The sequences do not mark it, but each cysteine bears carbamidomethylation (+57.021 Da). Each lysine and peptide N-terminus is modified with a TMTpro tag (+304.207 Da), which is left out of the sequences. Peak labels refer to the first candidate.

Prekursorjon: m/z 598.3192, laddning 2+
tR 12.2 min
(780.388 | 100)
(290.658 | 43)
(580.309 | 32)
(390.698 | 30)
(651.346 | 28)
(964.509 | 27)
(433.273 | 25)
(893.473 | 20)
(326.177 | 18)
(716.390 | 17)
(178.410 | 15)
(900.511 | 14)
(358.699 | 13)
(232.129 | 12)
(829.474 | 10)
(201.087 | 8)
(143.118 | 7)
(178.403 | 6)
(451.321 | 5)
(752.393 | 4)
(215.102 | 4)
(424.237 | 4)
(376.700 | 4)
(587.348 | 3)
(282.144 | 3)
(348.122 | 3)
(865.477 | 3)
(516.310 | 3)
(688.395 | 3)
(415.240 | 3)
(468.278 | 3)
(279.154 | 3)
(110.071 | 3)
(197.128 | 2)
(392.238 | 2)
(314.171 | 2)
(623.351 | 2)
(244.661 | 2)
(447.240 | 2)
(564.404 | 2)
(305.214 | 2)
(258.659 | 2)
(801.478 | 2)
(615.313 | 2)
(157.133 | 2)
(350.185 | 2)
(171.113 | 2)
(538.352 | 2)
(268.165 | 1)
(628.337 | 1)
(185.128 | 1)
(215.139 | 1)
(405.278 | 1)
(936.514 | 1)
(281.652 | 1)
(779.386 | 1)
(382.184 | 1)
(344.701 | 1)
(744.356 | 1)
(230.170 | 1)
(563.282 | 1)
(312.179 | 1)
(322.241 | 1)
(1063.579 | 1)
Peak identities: 232.129 is y2+ +VN, 433.273 is b1+ +Q, 580.309 is b2+ +M[Oxidation], 651.346 is b3+ +A, 780.388 is b4+ +E, 893.473 is b5+ +I, 964.509 is b6+ +A, 1063.579 is b7+ +V, 215.102 is y2-NH3+, 516.310 is b2-CH4SO+, 563.282 is b2-NH3+, 587.348 is b3-CH4SO+, 716.390 is b4-CH4SO+, 829.474 is b5-CH4SO+, 900.511 is b6-CH4SO+, 405.278 is a1+, 623.351 is a3+, 752.393 is a4+, 865.477 is a5+, 936.514 is a6+, 143.118 is int AV-CO, 157.133 is int IA-CO, 171.113 is int AV, 185.128 is int IA, 201.087 is int AE, 314.171 is int AEI, 348.122 is int M[Oxidation]AE, 305.214 is tag ion
Candidate: QM[Oxidation]AEIAVN (confidence 0.99)
PTMs: oxidation on M2
Elemental formula: C44[13C]7H87N11[15N]2O17S
Calculated monoisotopic mass: 1194.6239 Da
Intensity explained: 64%
Cleavages seen: 7 of 7
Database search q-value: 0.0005
Protein: T-complex protein 1 subunit epsilon (CCT5, P48643)
Residues: 184-191
Measured neutral mass: 1194.624 Da
Stretches of unproven order: none

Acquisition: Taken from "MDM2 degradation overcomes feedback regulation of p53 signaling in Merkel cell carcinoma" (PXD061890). Organism: Homo sapiens. The peptides result from digestion with trypsin. The spectra come from Orbitrap Fusion Lumos, and fragmentation was by HCD.